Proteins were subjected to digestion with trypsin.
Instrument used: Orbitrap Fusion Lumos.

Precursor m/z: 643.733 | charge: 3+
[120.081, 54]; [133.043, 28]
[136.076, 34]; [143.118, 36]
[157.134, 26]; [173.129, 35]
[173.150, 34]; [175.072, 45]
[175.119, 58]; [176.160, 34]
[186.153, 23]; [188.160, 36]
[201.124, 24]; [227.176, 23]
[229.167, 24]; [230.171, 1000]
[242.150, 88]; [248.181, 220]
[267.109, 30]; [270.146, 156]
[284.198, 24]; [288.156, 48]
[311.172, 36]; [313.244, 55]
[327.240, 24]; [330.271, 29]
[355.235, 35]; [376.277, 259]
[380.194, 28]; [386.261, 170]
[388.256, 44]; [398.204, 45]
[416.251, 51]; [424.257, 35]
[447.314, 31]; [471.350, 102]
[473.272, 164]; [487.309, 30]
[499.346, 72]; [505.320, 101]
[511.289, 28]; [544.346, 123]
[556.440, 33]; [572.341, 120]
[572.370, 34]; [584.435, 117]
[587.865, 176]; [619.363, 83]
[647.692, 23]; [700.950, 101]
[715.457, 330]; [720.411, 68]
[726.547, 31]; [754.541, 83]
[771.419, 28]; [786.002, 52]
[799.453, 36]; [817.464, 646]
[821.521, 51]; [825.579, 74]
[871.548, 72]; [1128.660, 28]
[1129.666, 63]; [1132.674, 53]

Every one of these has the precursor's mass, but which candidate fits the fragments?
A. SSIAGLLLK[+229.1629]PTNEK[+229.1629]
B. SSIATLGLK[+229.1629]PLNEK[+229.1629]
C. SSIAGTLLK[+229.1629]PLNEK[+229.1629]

Choice A, SSIAGLLLK[+229.1629]PTNEK[+229.1629].

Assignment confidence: 0.99
Fragment assignments:
230.171,intact tag
817.464,y5
376.277,y1
587.865,y6^2
270.146,b3-18
584.435,internal-LLK[+229.1629]
700.950,y8^2
505.320,y2
242.150,internal-IAG
619.363,y3
720.411,y4
786.002,y10^2
821.521,y11^2
288.156,b3
398.204,b5-18
175.072,b2
799.453,y5-18
355.235,internal-IAGL
487.309,y2-18
511.289,b6-18
284.198,internal-GLL